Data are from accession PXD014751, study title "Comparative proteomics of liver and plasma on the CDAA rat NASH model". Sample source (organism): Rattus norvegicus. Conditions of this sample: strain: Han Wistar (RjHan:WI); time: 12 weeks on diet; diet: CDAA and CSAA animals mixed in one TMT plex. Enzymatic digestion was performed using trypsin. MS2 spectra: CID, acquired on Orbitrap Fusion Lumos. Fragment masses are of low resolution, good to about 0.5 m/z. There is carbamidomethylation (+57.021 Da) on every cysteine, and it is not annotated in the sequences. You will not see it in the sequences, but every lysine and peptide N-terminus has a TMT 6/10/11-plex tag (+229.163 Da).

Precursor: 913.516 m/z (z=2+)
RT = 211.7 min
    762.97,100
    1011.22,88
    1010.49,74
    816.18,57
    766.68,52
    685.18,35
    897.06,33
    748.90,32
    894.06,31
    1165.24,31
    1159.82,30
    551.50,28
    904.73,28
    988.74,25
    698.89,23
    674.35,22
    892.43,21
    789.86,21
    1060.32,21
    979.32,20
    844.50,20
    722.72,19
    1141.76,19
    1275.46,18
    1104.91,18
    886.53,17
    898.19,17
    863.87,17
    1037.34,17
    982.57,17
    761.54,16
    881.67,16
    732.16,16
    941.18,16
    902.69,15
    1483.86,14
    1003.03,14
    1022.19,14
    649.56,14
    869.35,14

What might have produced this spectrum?
LYSEFLGKQPW [near certain]

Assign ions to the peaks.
[(844.50, "y(5)"), (1104.91, "y(7)"), (1483.86, "y(10)"), (722.72, "b(4)"), (982.57, "b(6)"), (904.73, "parent-H2O²⁺")]

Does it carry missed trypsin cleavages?
It contains 1, located after K8.